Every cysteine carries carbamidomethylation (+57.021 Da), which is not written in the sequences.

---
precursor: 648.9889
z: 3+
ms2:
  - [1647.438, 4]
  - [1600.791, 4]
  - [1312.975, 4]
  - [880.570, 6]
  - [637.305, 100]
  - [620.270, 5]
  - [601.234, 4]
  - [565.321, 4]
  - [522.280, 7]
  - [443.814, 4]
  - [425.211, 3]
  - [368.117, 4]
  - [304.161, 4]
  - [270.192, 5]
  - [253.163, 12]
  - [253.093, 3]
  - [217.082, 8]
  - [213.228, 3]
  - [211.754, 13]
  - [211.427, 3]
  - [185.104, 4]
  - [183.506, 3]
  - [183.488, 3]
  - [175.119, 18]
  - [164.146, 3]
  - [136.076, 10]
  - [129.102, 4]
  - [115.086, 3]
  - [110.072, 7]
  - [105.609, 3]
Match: LRHDDPRLEESTASYR
Match confidence: 0.90
Elemental formula: C81H129N27O29
Theoretical neutral mass: 1943.9450 Da
Mass error: -0.0 ppm
Matched intensity: 70%
Protein: Ribonuclease E (cafA2, Q0K8K8)
Position in protein: 486-501
Organism: Cupriavidus necator
Observed mass: 1943.945 Da
Residues whose order the peaks leave open: L1-R2, H3-D4, P6-A13, S14-Y15
Fragment assignments:
110.072 immonium H
136.076 immonium Y
175.119 y1+
217.082 ES internal
253.093 HD internal
253.163 b2-NH3+
270.192 b2+
368.117 HDD internal
425.211 y3+
522.280 b4+
620.270 b5-NH3+
637.305 b5+

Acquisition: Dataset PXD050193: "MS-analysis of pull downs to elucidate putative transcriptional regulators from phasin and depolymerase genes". The origin of the sample is Cupriavidus necator H16. Sample conditions: strain: Re2058/pCB113 (derived from H16); material: promoter pull-down eluate from crude protein extract; medium: mineral salts medium with canola oil and urea; treatment: promoter DNA pull-down. Enzyme: trypsin. Data were collected on Q Exactive HF. Peaks come from MaxQuant's processed lists, in which most multiply charged fragments are given as 1+.